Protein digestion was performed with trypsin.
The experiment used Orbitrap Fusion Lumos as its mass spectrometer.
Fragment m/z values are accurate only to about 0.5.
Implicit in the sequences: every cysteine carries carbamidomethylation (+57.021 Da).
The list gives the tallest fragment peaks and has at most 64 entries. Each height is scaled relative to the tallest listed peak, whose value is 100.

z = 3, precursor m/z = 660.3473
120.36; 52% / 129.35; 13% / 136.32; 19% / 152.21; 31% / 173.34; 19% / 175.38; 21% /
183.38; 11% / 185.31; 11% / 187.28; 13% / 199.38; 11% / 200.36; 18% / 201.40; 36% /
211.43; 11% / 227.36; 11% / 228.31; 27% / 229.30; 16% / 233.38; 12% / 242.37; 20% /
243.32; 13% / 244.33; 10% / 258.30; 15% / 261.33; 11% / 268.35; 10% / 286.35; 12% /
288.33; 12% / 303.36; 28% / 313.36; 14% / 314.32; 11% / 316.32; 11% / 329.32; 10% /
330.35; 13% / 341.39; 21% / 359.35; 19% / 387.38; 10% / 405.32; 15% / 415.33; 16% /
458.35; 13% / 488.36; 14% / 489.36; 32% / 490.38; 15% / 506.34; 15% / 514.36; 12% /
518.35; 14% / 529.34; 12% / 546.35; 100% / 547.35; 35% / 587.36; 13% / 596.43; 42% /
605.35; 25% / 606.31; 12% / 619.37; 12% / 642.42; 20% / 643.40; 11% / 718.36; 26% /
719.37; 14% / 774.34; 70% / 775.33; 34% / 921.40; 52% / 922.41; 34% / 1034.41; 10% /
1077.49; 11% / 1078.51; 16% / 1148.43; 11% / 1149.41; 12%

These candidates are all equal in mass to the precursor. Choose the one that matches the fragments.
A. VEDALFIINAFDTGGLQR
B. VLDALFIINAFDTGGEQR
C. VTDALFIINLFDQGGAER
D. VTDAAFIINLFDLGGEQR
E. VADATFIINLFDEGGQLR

Best fit: D
b and y ions that find a matching peak: 8 for A, 7 for B, 6 for C, 16 for D and 12 for E.

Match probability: 0.99
Ions assigned: 120.36: imm. F | 152.21: y2++ | 175.38: y1 | 201.40: b2 | 303.36: y2 | 316.32: b3 | 330.35: y6++ | 387.38: b4 | 415.33: y3-NH3 | 458.35: b5 | 489.36: y4 | 529.34: y5-NH3 | 546.35: y5 | 547.35: y5 13C | 587.36: b6-H2O | 605.35: b6 | 606.31: b6 13C | 642.42: y6-NH3 | 643.40: y6-NH3 13C | 718.36: b7 | 719.37: b7 13C | 774.34: y7 | 775.33: y7 13C | 921.40: y8 | 922.41: y8 13C | 1034.41: y9